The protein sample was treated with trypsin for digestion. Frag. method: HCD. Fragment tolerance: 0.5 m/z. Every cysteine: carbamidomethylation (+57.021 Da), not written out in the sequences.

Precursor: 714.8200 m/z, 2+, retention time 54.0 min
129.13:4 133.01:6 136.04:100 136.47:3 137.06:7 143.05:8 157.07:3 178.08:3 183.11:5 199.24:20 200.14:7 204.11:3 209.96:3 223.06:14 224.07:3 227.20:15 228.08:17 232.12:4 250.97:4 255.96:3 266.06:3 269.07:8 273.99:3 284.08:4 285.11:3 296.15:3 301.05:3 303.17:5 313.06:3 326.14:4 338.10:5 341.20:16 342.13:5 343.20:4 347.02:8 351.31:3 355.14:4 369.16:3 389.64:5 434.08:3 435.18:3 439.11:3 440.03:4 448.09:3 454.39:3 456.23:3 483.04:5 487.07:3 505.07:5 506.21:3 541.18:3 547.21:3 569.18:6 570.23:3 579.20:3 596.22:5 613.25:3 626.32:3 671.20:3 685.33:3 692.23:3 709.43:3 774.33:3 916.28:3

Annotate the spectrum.
immonium Y at 136.04, a2 at 199.24, b2 at 227.20, y2 at 269.07, y3-H2O at 338.10, b3 at 341.20, b4 at 454.39, b5 at 569.18, b6 at 626.32, b7-H2O at 709.43

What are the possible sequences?
LLNLDGTCADSYS
Probability: 99%

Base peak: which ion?
The peak at m/z 136.04 belongs to immonium Y, i.e. the immonium ion of tyrosine.